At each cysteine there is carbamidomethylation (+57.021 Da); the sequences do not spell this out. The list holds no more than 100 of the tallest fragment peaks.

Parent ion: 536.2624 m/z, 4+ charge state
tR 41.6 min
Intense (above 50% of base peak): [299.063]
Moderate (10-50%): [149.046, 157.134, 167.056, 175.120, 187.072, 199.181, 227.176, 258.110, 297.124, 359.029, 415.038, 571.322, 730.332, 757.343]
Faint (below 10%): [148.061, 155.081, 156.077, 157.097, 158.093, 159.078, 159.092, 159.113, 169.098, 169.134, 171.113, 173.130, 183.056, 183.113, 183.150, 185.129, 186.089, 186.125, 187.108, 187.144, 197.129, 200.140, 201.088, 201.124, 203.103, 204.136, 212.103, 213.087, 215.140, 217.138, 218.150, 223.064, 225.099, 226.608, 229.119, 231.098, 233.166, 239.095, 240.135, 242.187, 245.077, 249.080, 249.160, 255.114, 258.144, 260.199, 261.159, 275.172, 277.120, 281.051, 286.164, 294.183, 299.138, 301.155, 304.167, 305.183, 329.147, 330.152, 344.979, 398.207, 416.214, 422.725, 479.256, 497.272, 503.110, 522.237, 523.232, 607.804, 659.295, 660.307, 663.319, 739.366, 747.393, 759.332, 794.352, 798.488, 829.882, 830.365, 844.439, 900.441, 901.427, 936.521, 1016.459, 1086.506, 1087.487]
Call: LLADAAEDEKADAVAHGCTGK
Probability: 0.99
PTMs: only the fixed ones | Chemical formula: C88H144N26O34S | Bonds covered: 11 of 20 | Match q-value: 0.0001 | Species: Kuenenia stuttgartiensis | Residues the ladder does not order: A3-A5, E7-E9, A11-D12, A13-V14, G17-C18, G20-K21
Peaks accounted for:
| m/z | ion |
|---|---|
| 186.125 | y2-18 |
| 187.108 | y2-17 |
| 199.181 | a2 |
| 204.136 | y2 |
| 227.176 | b2 |
| 305.183 | y3 |
| 330.152 | y6(2+) |
| 522.237 | y5 |
| 607.804 | y12(2+) |
| 659.295 | y6 |
| 663.319 | y13-18(2+) |
| 730.332 | y7 |
| 794.352 | y15(2+) |
| 829.882 | y16(2+) |
| 900.441 | y9 |
| 1086.506 | y11 |

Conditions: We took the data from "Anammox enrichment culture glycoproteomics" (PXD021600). Species listed for the study: Candidatus Kuenenia stuttgartensis and Candidatus Brocadia sapporoensis. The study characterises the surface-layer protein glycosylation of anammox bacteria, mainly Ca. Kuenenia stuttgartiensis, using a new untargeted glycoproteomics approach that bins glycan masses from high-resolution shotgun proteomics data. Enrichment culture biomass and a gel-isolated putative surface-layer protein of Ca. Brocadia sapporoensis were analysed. Sample conditions: material: enrichment culture biomass. Proteins were cut into peptides with trypsin. The instrument was Q Exactive, and the fragmentation method was HCD.